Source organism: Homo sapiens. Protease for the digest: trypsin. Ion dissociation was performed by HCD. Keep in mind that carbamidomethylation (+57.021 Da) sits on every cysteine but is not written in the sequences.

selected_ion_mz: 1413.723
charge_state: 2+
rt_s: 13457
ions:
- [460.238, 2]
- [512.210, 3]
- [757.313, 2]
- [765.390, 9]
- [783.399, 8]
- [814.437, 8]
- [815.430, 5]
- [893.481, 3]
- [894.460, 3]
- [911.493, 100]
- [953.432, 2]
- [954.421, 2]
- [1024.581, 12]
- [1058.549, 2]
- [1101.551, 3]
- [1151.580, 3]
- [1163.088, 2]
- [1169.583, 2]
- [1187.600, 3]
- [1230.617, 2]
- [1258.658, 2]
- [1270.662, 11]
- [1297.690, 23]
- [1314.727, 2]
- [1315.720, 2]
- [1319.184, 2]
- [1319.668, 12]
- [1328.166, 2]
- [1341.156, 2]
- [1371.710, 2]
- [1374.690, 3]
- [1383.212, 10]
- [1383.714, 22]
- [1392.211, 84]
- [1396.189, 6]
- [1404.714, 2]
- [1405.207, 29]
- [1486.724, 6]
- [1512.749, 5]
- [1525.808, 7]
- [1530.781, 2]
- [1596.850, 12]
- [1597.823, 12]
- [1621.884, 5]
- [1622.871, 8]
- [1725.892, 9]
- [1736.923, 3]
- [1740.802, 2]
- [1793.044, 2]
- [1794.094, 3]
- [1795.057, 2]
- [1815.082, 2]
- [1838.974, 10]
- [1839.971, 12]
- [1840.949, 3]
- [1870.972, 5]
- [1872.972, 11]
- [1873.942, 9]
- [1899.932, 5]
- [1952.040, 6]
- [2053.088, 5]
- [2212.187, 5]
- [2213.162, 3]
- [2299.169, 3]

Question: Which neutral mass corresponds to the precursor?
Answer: A neutral mass of 2825.431 Da follows from (m/z − 1.00728) × 2.

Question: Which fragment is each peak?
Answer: 460.238 is y4; 814.437 is y7 +PTR; 911.493 is y8 +P; 1024.581 is y9 +L; 1297.690 is y11 +CI; 1525.808 is y13 +LD; 1596.850 is y14 +A; 1725.892 is y15 +E; 1838.974 is y16 +L; 1952.040 is y17 +L; 2053.088 is y18 +T; 1270.662 is y24++; 1328.166 is y25++ +D; 1101.551 is b11; 1230.617 is b12 +E; 765.390 is b15++ +ALD; 893.481 is y8-H2O; 894.460 is y8-NH3; 1319.184 is y25-H2O++; 1319.668 is y25-NH3++; 512.210 is b5-NH3; 757.313 is b8-NH3; 1404.714 is precursor-H2O++; 1405.207 is precursor-NH3++; 1839.971 is y16 iso1

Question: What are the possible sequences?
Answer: (carb)-KDGNASGTTLLEALDCILPPTRPTDK
P(correct): 99%